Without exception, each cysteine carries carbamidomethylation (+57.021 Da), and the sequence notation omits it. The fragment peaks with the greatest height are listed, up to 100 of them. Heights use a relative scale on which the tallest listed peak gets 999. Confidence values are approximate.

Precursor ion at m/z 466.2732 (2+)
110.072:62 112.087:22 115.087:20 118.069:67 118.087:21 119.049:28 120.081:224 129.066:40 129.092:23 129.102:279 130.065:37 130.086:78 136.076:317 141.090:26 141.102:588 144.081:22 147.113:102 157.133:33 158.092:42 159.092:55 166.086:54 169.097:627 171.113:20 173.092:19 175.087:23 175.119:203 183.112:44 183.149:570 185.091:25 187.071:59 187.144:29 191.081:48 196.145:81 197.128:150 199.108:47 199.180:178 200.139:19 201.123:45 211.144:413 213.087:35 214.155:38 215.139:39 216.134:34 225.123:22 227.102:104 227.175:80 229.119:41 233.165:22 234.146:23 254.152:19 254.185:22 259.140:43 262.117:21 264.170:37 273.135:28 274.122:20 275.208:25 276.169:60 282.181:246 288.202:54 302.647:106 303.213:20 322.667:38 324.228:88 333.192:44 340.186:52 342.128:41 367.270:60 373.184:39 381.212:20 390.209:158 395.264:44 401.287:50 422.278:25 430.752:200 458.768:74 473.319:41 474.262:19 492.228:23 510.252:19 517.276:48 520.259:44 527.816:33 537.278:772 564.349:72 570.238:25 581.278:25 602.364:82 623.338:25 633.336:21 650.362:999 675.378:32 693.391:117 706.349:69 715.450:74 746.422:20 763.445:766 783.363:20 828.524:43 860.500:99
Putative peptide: APLLFNTR, probability 99%
Mods: none
Calculated mass: 930.5287 Da
Matched intensity: 64%
Cleavages seen: 7 of 7
Source protein: Small ribosomal subunit protein eS1 (LOC100826559, I1HW94)
Residues: 34-41
Species: Brachypodium distachyon
Measured neutral mass: 930.532 Da
Fragment ions:
| m/z | ion |
|---|---|
| 650.362 | y5 |
| 537.278 | y4 |
| 763.445 | y6 |
| 169.097 | b2 |
| 141.102 | a2 |
| 183.149 | internal PL-CO |
| 211.144 | internal PL |
| 282.181 | b3 |
| 120.081 | imm. F |
| 175.119 | y1 |
| 430.752 | y7++ |
| 199.180 | internal LL-CO |
| 390.209 | y3 |
| 860.500 | y7 |
| 324.228 | internal PLL |
| 227.175 | internal LL |
| 367.270 | a4 |
| 276.169 | y2 |
| 395.264 | b4 |
| 259.140 | y2-NH3 |
| 158.092 | y1-NH3 |
| 373.184 | y3-NH3 |
| 264.170 | b3-H2O |
| 112.087 | imm. R-NH3 |
| 254.185 | a3 |
| 262.117 | internal FN |
| 633.336 | y5-NH3 |
| 746.422 | y6-NH3 |

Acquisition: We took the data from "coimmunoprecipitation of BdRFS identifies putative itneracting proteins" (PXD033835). The sample originates from Brachypodium distachyon. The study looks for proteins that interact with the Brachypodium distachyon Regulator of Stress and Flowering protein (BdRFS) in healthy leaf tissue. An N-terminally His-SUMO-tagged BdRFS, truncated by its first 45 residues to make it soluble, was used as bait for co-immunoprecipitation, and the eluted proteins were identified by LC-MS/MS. Sample conditions: material: leaf; health: healthy; extract: co-immunoprecipitation eluate, in-gel trypsin digest. The proteins were cleaved with trypsin. Recorded with HCD fragmentation (instrument: Q Exactive HF).